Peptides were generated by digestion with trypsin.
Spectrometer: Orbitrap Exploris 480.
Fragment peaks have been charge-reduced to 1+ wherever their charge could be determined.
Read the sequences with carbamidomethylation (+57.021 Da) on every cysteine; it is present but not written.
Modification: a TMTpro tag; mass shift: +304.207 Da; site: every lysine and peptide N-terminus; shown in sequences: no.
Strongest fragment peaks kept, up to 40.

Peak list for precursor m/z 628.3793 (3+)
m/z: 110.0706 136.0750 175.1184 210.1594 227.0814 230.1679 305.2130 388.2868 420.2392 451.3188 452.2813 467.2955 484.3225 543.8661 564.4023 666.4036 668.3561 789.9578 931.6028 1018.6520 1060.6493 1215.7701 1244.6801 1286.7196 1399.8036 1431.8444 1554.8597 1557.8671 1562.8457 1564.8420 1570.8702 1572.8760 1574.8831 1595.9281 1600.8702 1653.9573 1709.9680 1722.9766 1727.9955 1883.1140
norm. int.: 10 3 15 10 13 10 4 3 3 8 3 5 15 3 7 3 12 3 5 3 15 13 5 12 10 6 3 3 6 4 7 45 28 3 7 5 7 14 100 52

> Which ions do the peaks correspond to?
175.1184 is y1 +R, 484.3225 is y4 +PVL, 543.8661 is y7^2 +GKI, 1215.7701 is y8 +E, 1431.8444 is y10 +TD, 452.2813 is b1 +F, 668.3561 is b3 +TD, 1286.7196 is b6 +EGK, 1399.8036 is b7 +I, 1595.9281 is b9 +PV, 467.2955 is y4-NH3, 789.9578 is b9-NH3^2, 1883.1140 is precursor, 305.2130 is tag ion

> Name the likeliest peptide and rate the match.
* FTDEGKIPVLR (prob. 0.99)

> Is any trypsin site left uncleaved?
Yes, 1; the enzyme did not cut after K6.

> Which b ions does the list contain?
b1, b3, b6, b7 and b9.

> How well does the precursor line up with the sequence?
Expected m/z 628.3797; deviation -0.7 ppm.

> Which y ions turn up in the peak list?
y1, y4, y7, y8 and y10.